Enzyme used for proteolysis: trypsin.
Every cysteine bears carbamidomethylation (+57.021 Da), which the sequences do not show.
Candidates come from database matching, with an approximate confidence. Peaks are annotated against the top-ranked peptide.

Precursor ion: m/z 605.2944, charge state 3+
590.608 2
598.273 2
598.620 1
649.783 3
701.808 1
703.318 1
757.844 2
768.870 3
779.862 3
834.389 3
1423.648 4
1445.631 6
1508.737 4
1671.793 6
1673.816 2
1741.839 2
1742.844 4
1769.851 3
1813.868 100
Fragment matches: 649.783 -> y13²⁺ | 1445.631 -> y14 | 779.862 -> y15²⁺ | 1671.793 -> y16 | 1742.844 -> y17 | 1423.648 -> b15 | 1813.868 -> parent
Hits:
* AALIFGNVTPGDAGTLMK, carrying a calcium ion in place of two protons (+37.947 Da) at an undetermined site - 40%
* anything else - 60%
Observed mass: 1812.861 Da